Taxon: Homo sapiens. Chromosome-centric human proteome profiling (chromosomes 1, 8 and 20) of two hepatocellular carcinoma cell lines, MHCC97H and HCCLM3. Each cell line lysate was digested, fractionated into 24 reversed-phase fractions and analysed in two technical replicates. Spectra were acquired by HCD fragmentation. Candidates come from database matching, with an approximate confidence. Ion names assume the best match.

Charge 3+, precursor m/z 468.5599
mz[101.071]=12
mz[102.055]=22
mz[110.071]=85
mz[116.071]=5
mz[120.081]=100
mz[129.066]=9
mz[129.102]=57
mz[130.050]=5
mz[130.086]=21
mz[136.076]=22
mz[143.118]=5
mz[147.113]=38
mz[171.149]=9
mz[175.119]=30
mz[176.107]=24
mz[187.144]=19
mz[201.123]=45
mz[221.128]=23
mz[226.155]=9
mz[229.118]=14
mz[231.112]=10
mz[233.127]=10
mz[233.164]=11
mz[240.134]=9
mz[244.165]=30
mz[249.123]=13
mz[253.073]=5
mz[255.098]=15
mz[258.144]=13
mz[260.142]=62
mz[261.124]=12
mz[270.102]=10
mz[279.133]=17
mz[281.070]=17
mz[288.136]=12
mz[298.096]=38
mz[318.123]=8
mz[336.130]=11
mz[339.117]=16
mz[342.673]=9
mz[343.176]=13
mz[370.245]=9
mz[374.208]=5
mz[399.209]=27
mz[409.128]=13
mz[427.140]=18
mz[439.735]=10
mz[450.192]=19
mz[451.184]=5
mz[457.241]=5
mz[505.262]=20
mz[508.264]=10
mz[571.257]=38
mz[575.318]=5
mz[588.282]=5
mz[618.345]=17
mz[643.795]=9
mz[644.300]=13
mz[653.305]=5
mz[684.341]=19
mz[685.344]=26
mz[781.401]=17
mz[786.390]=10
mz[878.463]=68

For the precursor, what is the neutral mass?
M = (m/z − 1.00728) × 3 = 1402.658 Da.

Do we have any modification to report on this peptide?
Yes. Modification(s): carbamidomethylation on C3.

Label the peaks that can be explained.
147.113 -> y1 +K | 505.262 -> y4 +TQE | 618.345 -> y5 +L | 781.401 -> y6 +Y | 878.463 -> y7 +P | 439.735 -> y7(2+) | 508.264 -> y8(2+) +H | 588.282 -> y9(2+) +C[Carbamidomethyl] | 229.118 -> b2 +VE | 129.102 -> y1-H2O | 130.086 -> y1-NH3 | 258.144 -> y2-H2O | 643.795 -> y10-H2O(2+) | 201.123 -> a2 | 374.208 -> int(PYL) | 409.128 -> int(EC[Carbamidomethyl]H-H2O) | 427.140 -> int(EC[Carbamidomethyl]H) | 101.071 -> imm(Q) | 102.055 -> imm(E) | 110.071 -> imm(H) | 136.076 -> imm(Y) | 644.300 -> y10-H2O(2+) 13C

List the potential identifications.
VEC[Carbamidomethyl]HPYLTQEK [almost certain]